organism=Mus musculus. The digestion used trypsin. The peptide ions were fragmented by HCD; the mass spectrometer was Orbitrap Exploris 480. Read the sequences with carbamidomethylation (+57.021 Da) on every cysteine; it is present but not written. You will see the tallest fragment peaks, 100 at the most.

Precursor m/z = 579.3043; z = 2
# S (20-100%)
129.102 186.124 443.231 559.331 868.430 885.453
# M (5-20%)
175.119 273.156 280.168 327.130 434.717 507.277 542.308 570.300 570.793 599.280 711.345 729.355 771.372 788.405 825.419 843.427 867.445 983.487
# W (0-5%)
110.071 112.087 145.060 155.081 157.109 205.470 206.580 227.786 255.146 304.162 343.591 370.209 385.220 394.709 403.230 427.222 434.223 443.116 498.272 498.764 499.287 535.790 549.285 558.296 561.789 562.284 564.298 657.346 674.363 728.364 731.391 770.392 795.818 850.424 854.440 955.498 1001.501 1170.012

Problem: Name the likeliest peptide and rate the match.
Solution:
1. SGKPGGDVRER, probability 98%

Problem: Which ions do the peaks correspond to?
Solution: 443.231 -> y8^2+, 885.453 -> y8, 868.430 -> y8-NH3, 186.124 -> GK internal, 559.331 -> y4, 570.793 -> precursor-NH3^2+, 175.119 -> y1, 867.445 -> y8-H2O, 570.300 -> precursor-H2O^2+, 599.280 -> b7, 507.277 -> y9^2+, 434.717 -> y8-NH3^2+, 983.487 -> b10, 788.405 -> y7, 327.130 -> PGGD internal, 273.156 -> b3, 771.372 -> y7-NH3, 542.308 -> y4-NH3, 955.498 -> a10, 535.790 -> y10^2+, 370.209 -> b4, 112.087 -> Imm-R-NH3, 304.162 -> y2, 498.764 -> y9-NH3^2+, 255.146 -> b3-H2O, 434.223 -> y8-H2O^2+, 498.272 -> y9-H2O^2+, 385.220 -> VRE internal, 157.109 -> y1-H2O, 854.440 -> b9, 770.392 -> y7-H2O, 674.363 -> y5, 394.709 -> y7^2+, 145.060 -> b2, 155.081 -> PG internal

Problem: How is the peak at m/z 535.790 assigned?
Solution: m/z 535.790 = y10^2+; the last 10 residues (GKPGGDVRER), charge 2+.

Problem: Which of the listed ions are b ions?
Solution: b2, b3, b4, b7, b9 and b10.

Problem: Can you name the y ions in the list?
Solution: y1, y2, y4, y5, y7, y8, y9 and y10.